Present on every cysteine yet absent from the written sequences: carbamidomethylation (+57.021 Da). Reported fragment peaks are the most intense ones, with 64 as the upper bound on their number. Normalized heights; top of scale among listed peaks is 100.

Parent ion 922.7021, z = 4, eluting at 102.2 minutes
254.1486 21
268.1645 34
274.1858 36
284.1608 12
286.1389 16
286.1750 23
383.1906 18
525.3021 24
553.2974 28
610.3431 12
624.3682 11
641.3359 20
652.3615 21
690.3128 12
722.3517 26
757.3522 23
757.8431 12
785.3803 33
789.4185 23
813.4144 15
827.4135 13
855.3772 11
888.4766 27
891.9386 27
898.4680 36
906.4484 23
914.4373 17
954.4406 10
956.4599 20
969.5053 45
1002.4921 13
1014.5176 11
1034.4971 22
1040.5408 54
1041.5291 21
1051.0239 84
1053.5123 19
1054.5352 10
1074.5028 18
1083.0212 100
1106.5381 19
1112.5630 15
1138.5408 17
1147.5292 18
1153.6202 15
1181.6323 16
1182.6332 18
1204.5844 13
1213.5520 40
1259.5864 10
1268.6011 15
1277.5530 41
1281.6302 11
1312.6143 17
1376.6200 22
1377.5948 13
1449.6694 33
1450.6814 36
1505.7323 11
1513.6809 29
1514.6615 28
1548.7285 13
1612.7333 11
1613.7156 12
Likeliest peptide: VVSLTDYGAFVELEPGVEGLVHVSEM[+15.9949]SWTHEVR (confidence 99%)
Modifications: oxidation on M26 | Cleavages seen: 18 of 32 | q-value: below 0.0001 | Source protein: Small ribosomal subunit protein bS1 (rpsA, A0A0K2G782) | Position in protein: 292-324 | Protein's organism: Nitrospira moscoviensis | Neutral mass: 3686.779 Da
What each peak is:
* 254.1486 = internal-PGV
* 268.1645 = b3-18
* 274.1858 = y2
* 286.1389 = internal-GVE
* 286.1750 = b3
* 383.1906 = internal-EPGV
* 553.2974 = internal-PGVEGL
* 641.3359 = y5
* 722.3517 = y19^3
* 757.3522 = y12^2
* 827.4135 = y6
* 891.9386 = y15^2
* 906.4484 = b9
* 914.4373 = y7
* 956.4599 = y16^2
* 1002.4921 = y18-64^2
* 1034.4971 = y18^2
* 1051.0239 = y19-64^2
* 1053.5123 = b10
* 1074.5028 = y19-17^2
* 1083.0212 = y19^2
* 1138.5408 = y20-18^2
* 1147.5292 = y20^2
* 1213.5520 = y10-64
* 1259.5864 = y22-18^2
* 1268.6011 = y22^2
* 1277.5530 = y10
* 1281.6302 = b12
* 1312.6143 = y11-64
* 1376.6200 = y11
* 1505.7323 = b14-18
* 1513.6809 = y12
* 1612.7333 = y13

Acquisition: The sample was taken from Nitrospira moscoviensis. The protease used was trypsin. The spectra were recorded on Q Exactive.